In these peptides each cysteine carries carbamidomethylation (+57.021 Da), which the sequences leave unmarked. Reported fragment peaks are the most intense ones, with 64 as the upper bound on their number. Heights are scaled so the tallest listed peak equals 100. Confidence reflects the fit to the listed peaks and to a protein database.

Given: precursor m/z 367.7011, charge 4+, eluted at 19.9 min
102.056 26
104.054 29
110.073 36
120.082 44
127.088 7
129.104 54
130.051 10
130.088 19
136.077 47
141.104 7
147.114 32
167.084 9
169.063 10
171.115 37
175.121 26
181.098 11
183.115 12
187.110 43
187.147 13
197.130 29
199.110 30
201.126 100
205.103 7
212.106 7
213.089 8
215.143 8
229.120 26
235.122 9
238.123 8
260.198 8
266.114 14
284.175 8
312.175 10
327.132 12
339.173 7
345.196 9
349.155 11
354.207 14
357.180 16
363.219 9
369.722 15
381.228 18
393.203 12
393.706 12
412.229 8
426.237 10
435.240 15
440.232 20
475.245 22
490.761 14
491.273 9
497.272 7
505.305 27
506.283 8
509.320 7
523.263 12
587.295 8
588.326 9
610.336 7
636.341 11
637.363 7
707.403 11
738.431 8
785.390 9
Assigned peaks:
mz,ion
201.126,a(2)
129.104,y(1)-H2O
110.073,imm H
147.114,y(1)
104.054,imm M
229.120,b(2)
102.056,imm E
130.088,y(1)-NH3
381.228,y(3)
357.180,b(3)
435.240,y(7)++
369.722,y(6)++
490.761,y(8)-H2O++
426.237,y(7)-H2O++
491.273,internal QKPH
363.219,y(3)-H2O
738.431,y(6)
284.175,y(2)
339.173,b(3)-H2O
509.320,y(4)
Top candidate: DLQLEMTQKPHK
Confidence: 99%
Modifications: none | Elemental formula: C63H106N18O20S | Theoretical neutral mass: 1466.7551 Da | Precursor error: +13.7 ppm | Cleavages seen: 8 of 11 | Protein match: Branched-chain-amino-acid aminotransferase, mitochondrial (BCAT2, O15382) | Taxon: Homo sapiens | Neutral mass: 1466.775 Da | Residues the ladder does not order: D1-L2, L4-E5, T7-Q8

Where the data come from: The biological source of the sample is Homo sapiens. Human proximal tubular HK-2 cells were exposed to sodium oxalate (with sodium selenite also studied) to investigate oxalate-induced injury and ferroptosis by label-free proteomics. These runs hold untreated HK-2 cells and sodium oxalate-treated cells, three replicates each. Recorded for this sample: strain: HK-2; material: cells. Digest: trypsin. Note that the data were acquired on Q Exactive with HCD fragmentation.